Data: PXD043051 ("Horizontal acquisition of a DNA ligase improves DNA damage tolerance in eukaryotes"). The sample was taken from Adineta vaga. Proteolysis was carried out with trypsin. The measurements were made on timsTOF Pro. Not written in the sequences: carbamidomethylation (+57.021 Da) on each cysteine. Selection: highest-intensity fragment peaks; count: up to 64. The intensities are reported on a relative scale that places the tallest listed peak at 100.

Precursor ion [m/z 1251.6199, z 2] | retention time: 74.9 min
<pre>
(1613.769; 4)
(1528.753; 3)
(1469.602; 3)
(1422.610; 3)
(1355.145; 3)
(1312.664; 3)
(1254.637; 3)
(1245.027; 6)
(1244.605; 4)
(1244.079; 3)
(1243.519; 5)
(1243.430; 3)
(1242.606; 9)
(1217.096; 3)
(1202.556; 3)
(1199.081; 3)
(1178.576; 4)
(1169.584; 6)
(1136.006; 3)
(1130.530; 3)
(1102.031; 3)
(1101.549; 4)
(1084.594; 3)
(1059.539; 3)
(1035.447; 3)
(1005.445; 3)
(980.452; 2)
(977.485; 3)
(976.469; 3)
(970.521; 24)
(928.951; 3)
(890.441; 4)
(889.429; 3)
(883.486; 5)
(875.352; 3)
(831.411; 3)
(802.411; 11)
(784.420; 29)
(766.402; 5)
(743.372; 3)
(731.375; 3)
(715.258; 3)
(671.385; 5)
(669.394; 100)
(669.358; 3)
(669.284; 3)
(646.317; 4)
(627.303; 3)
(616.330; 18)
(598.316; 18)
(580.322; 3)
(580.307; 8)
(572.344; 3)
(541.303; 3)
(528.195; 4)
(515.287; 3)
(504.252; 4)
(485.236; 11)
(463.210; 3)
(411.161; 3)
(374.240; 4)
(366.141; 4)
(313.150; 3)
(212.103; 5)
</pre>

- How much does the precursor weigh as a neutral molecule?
  That works out to 2501.225 Da: (m/z − 1.00728) × 2.

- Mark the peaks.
  y3 = 374.240; y5 = 572.344; y6 = 669.394; y7 = 784.420; y8 = 883.486; y9 = 970.521; y12 = 1312.664; y20(2+) = 1101.549; b7 = 616.330; b8 = 802.411; b10 = 976.469; y7-H2O = 766.402; y22-H2O(2+) = 1178.576; b6-H2O = 485.236; b7-H2O = 598.316; prec-H2O(2+) = 1242.606; internal PTN = 313.150

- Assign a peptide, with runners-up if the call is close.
  AGATTTIWSSDVNDISVDPPTNLK
Chance of being right: 99%

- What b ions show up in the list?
  b7, b8 and b10.

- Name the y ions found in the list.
  y3, y5, y6, y7, y8, y9, y12 and y20.

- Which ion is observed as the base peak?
  mz=669.394; ion=y6; description=the last 6 residues (PPTNLK), charge 1+

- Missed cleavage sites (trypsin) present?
  It has none.